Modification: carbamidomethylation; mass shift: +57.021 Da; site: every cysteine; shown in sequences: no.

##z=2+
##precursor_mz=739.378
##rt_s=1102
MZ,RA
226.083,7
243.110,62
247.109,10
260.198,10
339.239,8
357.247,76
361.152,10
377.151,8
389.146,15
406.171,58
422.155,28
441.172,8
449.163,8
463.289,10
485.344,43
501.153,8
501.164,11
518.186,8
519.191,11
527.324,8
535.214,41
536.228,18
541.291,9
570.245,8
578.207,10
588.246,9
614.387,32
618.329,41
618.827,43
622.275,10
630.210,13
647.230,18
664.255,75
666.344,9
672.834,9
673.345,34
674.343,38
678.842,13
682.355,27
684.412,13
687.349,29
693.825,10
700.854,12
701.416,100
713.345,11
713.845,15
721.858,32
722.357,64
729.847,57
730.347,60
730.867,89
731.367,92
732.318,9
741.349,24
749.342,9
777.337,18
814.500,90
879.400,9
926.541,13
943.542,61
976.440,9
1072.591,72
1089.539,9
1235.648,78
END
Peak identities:
260.20,y2 +LK
357.25,y3 +P
485.34,y4 +K
614.39,y5 +E
701.42,y6 +S
814.50,y7 +I
943.54,y8 +E
1072.59,y9 +E
1235.65,y10 +Y
618.33,y10^2
682.36,y11^2 +Q
243.11,b2 +NQ
406.17,b3 +Y
535.21,b4 +E
664.26,b5 +E
777.34,b6 +I
339.24,y3-H2O
673.35,y11-H2O^2
226.08,b2-NH3
389.15,b3-NH3
518.19,b4-NH3
647.23,b5-NH3
749.34,a6
730.87,p-NH3^2
422.16,internal YEE
618.83,y10^2+i
731.37,p-NH3^2+i
Possible identities:
* NQYEEISEKPLK - 99%
Theoretical neutral mass: 1476.7460 Da
Intensity explained: 67%
Neutral mass: 1476.741 Da

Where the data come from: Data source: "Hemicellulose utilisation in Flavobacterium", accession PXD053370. In terms of species, the sample is from Flavobacterium sp. F52. The sample was digested using trypsin. Acquisition instrument: Orbitrap Fusion.